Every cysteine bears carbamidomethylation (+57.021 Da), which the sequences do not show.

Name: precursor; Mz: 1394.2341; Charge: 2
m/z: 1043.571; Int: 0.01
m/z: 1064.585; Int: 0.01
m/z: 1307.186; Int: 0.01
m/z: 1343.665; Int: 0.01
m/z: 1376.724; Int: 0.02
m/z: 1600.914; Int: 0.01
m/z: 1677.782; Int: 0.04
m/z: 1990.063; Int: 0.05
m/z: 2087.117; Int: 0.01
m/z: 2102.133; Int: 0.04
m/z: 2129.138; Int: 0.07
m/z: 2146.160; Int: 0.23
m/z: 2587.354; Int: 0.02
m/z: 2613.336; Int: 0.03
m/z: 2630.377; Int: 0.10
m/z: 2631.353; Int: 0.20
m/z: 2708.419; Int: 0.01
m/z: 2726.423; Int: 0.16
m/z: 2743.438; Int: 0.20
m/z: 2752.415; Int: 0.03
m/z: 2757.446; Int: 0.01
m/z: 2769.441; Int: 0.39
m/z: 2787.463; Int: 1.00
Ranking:
1. PLSTGADAPTFERPGFTFRPLAVPSR | 0.60
Neutral mass: 2786.454 Da
Explained peaks: y14+ = 1600.914, y19+ = 2146.160, b13+ = 1343.665, b25+ = 2613.336, b25++ = 1307.186, y19-NH3+ = 2129.138, y19-H2O++ = 1064.585, precursor+ = 2787.463

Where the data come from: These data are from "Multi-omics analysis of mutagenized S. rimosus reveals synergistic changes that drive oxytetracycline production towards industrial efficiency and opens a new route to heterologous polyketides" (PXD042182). The sample originates from Streptomyces rimosus subsp. rimosus. The sample: material: cells. Proteolytic enzyme: trypsin. The instrument used was Q Exactive HF. The software merged each recognised isotope cluster into one peak at charge 1.